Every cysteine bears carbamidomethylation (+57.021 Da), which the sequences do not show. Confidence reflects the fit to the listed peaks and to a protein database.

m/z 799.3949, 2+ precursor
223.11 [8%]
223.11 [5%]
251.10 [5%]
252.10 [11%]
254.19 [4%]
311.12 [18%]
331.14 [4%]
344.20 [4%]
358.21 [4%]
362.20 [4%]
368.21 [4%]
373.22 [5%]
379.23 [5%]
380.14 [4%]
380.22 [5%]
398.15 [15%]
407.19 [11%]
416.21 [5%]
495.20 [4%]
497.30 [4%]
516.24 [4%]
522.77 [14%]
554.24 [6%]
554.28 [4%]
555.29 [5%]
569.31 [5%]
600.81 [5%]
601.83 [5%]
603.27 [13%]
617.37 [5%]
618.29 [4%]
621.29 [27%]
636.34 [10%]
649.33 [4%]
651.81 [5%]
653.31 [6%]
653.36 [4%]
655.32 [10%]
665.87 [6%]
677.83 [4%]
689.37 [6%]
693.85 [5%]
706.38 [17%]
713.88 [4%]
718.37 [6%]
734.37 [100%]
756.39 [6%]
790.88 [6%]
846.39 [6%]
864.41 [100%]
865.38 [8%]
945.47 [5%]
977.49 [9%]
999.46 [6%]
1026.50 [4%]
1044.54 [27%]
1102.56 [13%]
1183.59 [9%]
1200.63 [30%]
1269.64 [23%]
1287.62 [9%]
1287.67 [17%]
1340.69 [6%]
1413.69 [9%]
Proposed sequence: KYDDVLPNVGVSYE - 0.99
Chemical formula: C72H108N16O25
Explained intensity: 69%
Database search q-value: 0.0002
Protein: TonB-dependent receptor (CCNA_00210, A0A0H3C4Q2)
Specificity: one end was not made by the enzyme
Annotation:
b6 734.37
y8 864.41
b11 1200.63
b9 1044.54
b5 621.29
b12-18 1269.64
y2 311.12
b12 1287.67
a6 706.38
y3 398.15
b9^2+ 522.77
b5-18 603.27
b3 407.19
b11-17 1183.59
y9 977.49
internal SY-28 223.11
y8-18 846.39
y5 554.24
precursor-17^2+ 790.88
y6 653.31
internal SY 251.10
b11^2+ 600.81
b8 945.47
b7^2+ 416.21
y3-18 380.14

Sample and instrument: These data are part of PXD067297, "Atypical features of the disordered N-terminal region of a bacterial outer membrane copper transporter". The sample originates from Caulobacter vibrioides NA1000. Sample conditions: strain: NA1000; medium: PYE. Protein cleavage by trypsin. Acquired on timsTOF Pro.